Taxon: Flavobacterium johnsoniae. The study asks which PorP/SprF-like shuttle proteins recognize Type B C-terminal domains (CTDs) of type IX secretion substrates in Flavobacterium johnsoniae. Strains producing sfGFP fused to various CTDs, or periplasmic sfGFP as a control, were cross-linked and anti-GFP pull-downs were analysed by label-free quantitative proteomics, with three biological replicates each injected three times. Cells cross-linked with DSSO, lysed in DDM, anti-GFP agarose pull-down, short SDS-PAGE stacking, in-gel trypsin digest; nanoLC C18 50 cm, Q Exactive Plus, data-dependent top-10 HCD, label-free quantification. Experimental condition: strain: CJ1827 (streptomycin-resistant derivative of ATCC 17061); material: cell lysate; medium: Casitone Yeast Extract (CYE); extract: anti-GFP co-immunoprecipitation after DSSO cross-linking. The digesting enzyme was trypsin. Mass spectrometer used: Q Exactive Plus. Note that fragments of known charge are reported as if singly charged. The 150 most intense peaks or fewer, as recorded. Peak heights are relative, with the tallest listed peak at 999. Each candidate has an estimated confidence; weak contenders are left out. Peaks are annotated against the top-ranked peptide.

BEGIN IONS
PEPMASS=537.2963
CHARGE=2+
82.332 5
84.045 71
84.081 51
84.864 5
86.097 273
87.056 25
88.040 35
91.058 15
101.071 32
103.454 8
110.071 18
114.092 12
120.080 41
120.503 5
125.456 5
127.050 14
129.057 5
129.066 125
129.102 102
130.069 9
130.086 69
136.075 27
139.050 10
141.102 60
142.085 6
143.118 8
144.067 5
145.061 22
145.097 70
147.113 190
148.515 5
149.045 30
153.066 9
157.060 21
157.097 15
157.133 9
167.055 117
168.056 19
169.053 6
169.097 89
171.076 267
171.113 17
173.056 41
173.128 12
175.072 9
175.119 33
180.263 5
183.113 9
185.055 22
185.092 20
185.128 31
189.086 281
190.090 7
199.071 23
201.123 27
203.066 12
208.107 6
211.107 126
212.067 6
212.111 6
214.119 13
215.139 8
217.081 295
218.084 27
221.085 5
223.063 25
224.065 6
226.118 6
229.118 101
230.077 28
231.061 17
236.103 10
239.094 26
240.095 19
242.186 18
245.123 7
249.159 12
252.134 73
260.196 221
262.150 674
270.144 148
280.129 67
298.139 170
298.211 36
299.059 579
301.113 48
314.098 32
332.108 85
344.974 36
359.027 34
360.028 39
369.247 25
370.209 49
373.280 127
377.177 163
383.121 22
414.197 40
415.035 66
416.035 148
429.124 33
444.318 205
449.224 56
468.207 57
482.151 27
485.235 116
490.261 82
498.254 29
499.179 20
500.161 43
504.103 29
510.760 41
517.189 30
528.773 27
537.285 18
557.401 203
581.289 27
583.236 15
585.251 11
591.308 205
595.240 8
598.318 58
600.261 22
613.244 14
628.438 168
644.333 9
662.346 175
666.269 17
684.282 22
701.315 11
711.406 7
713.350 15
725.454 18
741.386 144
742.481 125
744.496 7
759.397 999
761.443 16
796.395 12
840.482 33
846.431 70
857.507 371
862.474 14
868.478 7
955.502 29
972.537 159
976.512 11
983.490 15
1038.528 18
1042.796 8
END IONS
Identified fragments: 147.113 [y1 +K], 260.196 [y2 +L], 373.280 [y3 +I], 444.318 [y4 +A], 557.401 [y5 +L], 628.438 [y6 +A], 742.481 [y7 +N], 857.507 [y8 +D], 972.537 [y9 +D], 217.081 [b2 +TD], 332.108 [b3 +D], 517.189 [b5 +NA], 701.315 [b7 +LA], 129.102 [y1-H2O], 130.086 [y1-NH3], 242.186 [y2-H2O], 725.454 [y7-NH3], 840.482 [y8-NH3], 955.502 [y9-NH3], 199.071 [b2-H2O], 314.098 [b3-H2O], 429.124 [b4-NH3], 499.179 [b5-H2O], 500.161 [b5-NH3], 613.244 [b6-NH3], 684.282 [b7-NH3], 189.086 [a2], 298.211 [int(LAI)], 301.113 [int(DNA)], 369.247 [int(ALAI)], 370.209 [int(NALA)], 414.197 [int(DNAL)], 84.081 [immonium K-NH3], 86.097 [immonium L/I], 87.056 [immonium N], 88.040 [immonium D], 190.090 [a2 M+1], 218.084 [b2 M+1]
Best candidate: TDDNALAILK (0.99)
PTMs: none
Elemental formula: C46H80N12O17
Precursor error: +1.5 ppm
Share of listed intensity explained: 36%
Bonds covered: 9 of 9
Protein's organism: Flavobacterium johnsoniae
Neutral mass: 1072.578 Da